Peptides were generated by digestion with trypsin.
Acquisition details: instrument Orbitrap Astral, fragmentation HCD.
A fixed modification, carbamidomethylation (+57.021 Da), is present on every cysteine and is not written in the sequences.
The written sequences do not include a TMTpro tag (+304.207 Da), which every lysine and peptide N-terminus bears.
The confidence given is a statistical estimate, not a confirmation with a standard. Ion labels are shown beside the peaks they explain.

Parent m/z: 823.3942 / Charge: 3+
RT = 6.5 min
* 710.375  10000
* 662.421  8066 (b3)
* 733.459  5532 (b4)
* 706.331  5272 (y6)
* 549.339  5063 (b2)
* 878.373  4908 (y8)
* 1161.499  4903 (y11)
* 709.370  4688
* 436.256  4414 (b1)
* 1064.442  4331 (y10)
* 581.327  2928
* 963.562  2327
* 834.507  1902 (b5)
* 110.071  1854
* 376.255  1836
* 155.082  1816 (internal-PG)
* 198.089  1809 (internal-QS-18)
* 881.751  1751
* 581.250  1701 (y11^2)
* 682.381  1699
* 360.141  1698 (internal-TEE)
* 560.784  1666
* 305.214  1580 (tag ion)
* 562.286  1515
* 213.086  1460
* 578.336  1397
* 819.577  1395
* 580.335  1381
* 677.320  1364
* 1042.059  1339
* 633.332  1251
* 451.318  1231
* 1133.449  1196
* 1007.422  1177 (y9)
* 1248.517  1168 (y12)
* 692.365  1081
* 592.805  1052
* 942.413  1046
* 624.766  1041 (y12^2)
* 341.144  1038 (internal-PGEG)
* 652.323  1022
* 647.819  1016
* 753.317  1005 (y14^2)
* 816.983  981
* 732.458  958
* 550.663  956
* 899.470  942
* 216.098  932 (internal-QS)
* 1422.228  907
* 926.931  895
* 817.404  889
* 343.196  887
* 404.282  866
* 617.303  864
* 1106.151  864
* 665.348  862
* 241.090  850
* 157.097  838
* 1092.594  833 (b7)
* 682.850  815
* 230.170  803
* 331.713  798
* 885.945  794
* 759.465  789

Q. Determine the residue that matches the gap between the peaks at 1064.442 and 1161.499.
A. The separation is 97.057, consistent with proline (P) at residue mass 97.053.

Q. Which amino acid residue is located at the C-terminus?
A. Residue: arginine (R).

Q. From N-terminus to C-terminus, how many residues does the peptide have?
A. 20 residues long.

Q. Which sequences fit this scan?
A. MLLATEEQSPGEGDGNCVTR (secure, 99%)

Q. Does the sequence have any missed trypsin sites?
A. No missed cleavages.

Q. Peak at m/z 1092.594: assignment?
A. The ion at m/z 1092.594 is b7, corresponding to the first 7 residues (MLLATEE), charge 1+.

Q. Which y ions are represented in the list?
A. y6, y8, y9, y10, y11, y12 and y14.